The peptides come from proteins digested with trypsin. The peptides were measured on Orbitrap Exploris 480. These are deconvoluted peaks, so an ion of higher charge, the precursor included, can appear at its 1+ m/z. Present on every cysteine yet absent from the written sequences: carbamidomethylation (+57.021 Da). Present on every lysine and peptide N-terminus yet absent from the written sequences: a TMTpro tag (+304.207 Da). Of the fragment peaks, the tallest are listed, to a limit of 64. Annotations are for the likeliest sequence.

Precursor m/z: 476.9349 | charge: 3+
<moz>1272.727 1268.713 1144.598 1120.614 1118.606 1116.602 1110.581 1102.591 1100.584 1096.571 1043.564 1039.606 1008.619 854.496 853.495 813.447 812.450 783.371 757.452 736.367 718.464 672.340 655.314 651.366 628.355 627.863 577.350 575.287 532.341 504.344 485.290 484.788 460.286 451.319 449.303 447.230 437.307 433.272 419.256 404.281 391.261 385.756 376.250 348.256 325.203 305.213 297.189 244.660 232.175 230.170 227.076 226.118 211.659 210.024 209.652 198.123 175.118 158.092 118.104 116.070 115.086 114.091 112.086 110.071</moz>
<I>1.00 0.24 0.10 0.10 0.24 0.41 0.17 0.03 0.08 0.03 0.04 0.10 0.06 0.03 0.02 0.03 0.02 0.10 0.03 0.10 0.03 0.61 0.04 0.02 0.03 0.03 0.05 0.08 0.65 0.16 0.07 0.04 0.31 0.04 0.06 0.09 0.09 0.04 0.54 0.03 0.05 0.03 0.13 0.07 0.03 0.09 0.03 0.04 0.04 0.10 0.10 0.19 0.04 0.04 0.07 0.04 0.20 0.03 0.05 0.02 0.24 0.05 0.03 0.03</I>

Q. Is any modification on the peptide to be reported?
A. No.

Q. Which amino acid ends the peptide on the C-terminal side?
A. Arginine (R).

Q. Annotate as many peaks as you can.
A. 175.118: y1, 447.230: y4, 575.287: y5, 672.340: y6, 419.256: b1, 532.341: b2, 757.452: b4, 854.496: b5, 158.092: y1-NH3, 655.314: y6-NH3, 783.371: y7-NH3, 391.261: a1, 504.344: a2, 112.086: imm R-NH3, 305.213: whole tag

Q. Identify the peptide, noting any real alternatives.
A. NLPQPQSGQR (confidence 99%)

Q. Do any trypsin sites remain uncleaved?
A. None were missed.

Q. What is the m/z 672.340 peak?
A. That peak, m/z 672.340, is y6: the last 6 residues (PQSGQR), charge 1+.